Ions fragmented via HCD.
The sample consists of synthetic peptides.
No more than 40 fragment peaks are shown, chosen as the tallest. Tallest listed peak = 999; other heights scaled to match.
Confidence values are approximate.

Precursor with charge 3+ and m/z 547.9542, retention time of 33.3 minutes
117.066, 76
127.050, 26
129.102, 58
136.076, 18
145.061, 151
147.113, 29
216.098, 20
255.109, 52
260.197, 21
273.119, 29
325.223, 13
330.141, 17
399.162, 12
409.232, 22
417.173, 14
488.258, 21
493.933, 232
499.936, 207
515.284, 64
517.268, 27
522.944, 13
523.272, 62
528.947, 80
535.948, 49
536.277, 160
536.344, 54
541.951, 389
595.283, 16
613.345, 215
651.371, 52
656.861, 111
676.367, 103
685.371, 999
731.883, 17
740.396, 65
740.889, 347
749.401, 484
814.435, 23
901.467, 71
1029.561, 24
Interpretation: GSQGSPVKSYDYLLK
Chance of being right: 99%
Elemental formula: C74H116N18O24
Precursor mass error: -0.1 ppm
Matched intensity: 86%
Bonds covered: 12 of 14
Peaks accounted for:
ion	m/z
y12(2+)	685.371
y13(2+)	749.401
parent-18(3+)	541.951
y13-17(2+)	740.889
y10(2+)	613.345
y13(3+)	499.936
b2	145.061
y11(2+)	656.861
y12-18(2+)	676.367
y14(3+)	528.947
a2	117.066
y7	901.467
y13-18(2+)	740.396
y8(2+)	515.284
y1-18	129.102
y4	536.344
b3-18	255.109
y5	651.371
y1	147.113
b3	273.119
b2-18	127.050
y8	1029.561
y6	814.435
y2	260.197
internal SQ	216.098
immonium Y	136.076
b4	330.141
b7-18	595.283
b5	417.173
internal PVK	325.223
b5-18	399.162